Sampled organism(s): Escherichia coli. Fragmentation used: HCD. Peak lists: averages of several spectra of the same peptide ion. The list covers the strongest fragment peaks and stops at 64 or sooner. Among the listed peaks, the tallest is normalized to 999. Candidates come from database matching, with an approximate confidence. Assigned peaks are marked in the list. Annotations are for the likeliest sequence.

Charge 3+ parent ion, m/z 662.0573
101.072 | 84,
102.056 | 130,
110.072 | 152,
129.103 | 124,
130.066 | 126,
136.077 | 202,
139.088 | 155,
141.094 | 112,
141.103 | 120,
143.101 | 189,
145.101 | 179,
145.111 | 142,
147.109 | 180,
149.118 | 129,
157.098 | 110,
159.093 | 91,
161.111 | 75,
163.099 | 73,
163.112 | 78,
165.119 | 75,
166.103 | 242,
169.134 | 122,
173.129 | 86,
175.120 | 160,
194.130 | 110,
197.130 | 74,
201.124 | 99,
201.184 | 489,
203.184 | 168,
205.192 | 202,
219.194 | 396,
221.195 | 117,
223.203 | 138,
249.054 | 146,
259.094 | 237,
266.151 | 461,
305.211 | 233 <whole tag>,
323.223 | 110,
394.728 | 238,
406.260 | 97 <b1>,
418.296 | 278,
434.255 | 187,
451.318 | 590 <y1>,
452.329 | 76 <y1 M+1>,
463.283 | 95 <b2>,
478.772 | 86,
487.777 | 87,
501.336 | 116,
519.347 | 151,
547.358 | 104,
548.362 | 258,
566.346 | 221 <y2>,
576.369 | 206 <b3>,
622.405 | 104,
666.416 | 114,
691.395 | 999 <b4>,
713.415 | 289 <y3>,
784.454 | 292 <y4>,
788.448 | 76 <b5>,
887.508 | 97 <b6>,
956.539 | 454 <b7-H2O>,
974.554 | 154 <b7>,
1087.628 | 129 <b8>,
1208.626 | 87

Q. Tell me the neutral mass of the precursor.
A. From (m/z − 1.00728) × 3 we get 1983.150 Da.

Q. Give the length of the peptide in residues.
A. Residue count: 13.

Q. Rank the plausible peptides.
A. [+304.2054]-TGIDPVSLIAFDK[+304.2054], 0.99

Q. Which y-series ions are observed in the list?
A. y1, y2, y3 and y4.